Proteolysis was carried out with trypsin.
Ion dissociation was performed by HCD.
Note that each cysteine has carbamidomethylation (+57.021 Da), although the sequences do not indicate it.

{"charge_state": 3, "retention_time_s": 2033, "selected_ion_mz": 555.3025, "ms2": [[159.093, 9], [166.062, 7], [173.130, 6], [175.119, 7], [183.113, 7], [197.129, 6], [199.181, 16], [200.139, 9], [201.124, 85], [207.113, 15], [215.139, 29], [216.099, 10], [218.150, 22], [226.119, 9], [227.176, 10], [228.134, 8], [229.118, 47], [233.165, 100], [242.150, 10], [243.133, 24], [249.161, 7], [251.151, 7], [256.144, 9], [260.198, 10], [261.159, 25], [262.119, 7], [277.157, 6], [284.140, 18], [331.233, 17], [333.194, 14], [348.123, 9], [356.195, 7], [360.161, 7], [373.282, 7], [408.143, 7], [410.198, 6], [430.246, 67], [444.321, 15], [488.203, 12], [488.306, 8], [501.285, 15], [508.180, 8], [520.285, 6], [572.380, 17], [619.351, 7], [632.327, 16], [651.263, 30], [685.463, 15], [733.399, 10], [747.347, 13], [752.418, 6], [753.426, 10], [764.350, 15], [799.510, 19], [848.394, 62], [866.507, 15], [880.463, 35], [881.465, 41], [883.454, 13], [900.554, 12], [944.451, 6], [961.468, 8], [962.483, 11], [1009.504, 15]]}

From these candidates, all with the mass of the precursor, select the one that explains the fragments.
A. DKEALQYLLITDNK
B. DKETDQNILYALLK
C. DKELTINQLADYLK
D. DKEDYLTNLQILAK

Result: D, DKEDYLTNLQILAK.

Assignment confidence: 99%
Fragment ions:
y2-18 200.139
y2-17 201.124
y2 218.150
b2-18 226.119
y3 331.233
int. NLQ 356.195
int. EDY 408.143
y4 444.321
b4 488.203
y5 572.380
b5 651.263
y6 685.463
b6 764.350
y7 799.510
y8 900.554
Probably co-isolated: VEFNMDLIK (2+), giving b2 229.118, y2 260.198, y3 373.282, y4 488.306, y5 619.351, y6 733.399, y7 880.463, y8 1009.504